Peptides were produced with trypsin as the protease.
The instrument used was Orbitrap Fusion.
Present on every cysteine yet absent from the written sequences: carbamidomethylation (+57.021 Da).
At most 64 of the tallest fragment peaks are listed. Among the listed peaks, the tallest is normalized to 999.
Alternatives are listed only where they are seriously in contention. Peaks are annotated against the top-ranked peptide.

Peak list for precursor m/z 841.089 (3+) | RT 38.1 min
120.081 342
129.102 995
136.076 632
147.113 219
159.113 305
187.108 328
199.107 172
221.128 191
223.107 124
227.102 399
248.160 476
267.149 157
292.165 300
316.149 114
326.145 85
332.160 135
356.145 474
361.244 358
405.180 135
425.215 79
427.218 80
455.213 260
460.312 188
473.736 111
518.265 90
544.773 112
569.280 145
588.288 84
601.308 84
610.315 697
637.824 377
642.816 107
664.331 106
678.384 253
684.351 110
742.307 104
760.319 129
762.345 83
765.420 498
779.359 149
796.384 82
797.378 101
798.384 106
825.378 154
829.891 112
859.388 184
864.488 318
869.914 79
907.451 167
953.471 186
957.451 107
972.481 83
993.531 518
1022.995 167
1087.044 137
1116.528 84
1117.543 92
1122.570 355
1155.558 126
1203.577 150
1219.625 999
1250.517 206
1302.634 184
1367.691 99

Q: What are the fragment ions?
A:
- 147.113: y1
- 248.160: y2
- 361.244: y3
- 460.312: y4
- 678.384: y6
- 765.420: y7
- 864.488: y8
- 993.531: y9
- 1122.570: y10
- 1219.625: y11
- 610.315: y11^2+
- 187.108: b2
- 664.331: b6
- 779.359: b7
- 907.451: b8
- 1155.558: b10
- 1302.634: b11
- 129.102: y1-H2O
- 601.308: y11-H2O^2+
- 332.160: b3-H2O
- 518.265: b5-NH3
- 569.280: b10-H2O^2+
- 642.816: b11-H2O^2+
- 869.914: b15-H2O^2+
- 957.451: b17-NH3^2+
- 159.113: a2
- 199.107: int. PE-CO
- 227.102: int. PE
- 292.165: int. YK
- 316.149: int. EVS
- 356.145: int. PEE
- 405.180: int. VSSM
- 455.213: int. PEEV
- 120.081: imm. F
- 136.076: imm. Y

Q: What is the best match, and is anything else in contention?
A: VSYKGEDKTFFPEEVSSMVLTK (prob. 0.99)

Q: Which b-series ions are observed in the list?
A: b2, b6, b7, b8, b10 and b11.